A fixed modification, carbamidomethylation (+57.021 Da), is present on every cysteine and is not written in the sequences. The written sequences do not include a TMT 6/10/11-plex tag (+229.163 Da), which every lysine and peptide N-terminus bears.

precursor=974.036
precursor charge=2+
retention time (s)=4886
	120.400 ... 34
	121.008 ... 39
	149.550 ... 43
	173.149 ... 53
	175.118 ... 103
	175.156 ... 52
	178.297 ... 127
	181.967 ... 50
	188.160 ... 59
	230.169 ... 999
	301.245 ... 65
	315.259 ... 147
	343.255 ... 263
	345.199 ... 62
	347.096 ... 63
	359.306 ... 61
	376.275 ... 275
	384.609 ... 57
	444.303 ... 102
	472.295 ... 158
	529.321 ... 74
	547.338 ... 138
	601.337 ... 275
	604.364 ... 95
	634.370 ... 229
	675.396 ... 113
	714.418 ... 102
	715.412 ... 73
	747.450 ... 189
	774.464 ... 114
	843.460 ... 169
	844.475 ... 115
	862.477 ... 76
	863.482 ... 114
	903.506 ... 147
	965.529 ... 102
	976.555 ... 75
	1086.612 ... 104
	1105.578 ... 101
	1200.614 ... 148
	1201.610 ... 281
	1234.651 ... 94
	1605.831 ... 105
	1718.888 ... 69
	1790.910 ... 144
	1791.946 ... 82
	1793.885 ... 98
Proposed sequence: LEELEEIDLSGNK
Assignment confidence: low, 50%
Alternative assignments: LEELEEIDISGNK - low, 50%
Measured neutral mass: 1946.057 Da
Peak labels (first sequence): tag ion (230.169), a(1) (315.259), b(1) (343.255), y(1) (376.275), a(2) (444.303), b(2) (472.295), y(3) (547.338), b(3) (601.337), y(4) (634.370), b(4) (714.418), y(5) (747.450), b(5) (843.460), y(6)-H2O (844.475), y(6) (862.477), parent-NH3(2+) (965.529), y(8)-H2O (1086.612), b(8) (1200.614)

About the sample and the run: Organisms in this study: Homo sapiens and Mus musculus. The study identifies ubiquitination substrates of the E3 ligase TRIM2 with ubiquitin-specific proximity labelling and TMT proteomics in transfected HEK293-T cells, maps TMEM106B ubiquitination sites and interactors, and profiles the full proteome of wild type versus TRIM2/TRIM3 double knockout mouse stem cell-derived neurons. The protease used was trypsin. The technique used to fragment the peptides was HCD.